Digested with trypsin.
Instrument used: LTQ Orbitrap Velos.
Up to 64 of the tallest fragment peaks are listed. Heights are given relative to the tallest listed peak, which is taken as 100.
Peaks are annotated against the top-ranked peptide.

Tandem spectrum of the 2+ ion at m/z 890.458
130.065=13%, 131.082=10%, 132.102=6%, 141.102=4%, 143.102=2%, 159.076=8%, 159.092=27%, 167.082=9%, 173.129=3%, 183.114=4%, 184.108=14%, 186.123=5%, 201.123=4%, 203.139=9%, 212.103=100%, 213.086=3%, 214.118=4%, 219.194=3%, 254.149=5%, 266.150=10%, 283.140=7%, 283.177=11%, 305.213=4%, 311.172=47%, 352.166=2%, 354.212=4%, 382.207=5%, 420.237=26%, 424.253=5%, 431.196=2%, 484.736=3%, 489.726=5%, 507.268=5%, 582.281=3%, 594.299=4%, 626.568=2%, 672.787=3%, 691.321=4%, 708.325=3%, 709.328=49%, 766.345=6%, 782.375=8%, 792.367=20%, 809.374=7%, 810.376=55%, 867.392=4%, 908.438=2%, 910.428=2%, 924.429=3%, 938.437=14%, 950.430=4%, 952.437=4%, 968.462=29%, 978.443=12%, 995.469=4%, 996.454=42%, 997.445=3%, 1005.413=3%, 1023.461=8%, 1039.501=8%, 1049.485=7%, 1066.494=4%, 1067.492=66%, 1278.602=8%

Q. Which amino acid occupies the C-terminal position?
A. L/I (leucine or isoleucine).

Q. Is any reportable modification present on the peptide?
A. Yes - an iTRAQ 8-plex tag on the N-terminus.

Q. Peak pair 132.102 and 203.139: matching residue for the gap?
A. The distance between the peaks is 71.037, which fits the residue mass of alanine (A), 71.037.

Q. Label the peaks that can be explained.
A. y1 +L 132.102, y2 +A 203.139, b1 +[iTRAQ8plex]-D 420.237, b2 +S 507.268, b3 +S 594.299, b4 +D 709.328, b5 +T 810.376, b6 +W 996.454, b7 +A 1067.492, b9 +PN 1278.602, b4-18 691.321, b5-18 792.367, b6-18 978.443, b7-18 1049.485, a6 968.462, a7 1039.501, internal SA-28 131.082, internal SA 159.076, internal LS-28 173.129, internal LS-18 183.114, internal PN-28 184.108, internal NV-28 186.123, internal LS 201.123, internal PN 212.103, internal NV 214.118, internal APN 283.140, internal PNV 311.172, internal APNV 382.207, internal PNVL 424.253, immonium W 159.092, cleaved tag 305.213

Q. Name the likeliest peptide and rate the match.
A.
* [iTRAQ8plex]-DSSDTWAPNVLSAL: 99%

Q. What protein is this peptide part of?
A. Redoxin domain-containing protein (PTTT1_LOCUS50200, A0A8J9TMU1), residues 60 to 73.

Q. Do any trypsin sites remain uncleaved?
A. It has none.

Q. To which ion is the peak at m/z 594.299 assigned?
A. That peak, m/z 594.299, is b3: the first 3 residues (DSS), charge 1+.

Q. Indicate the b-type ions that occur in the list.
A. b1, b2, b3, b4, b5, b6, b7 and b9.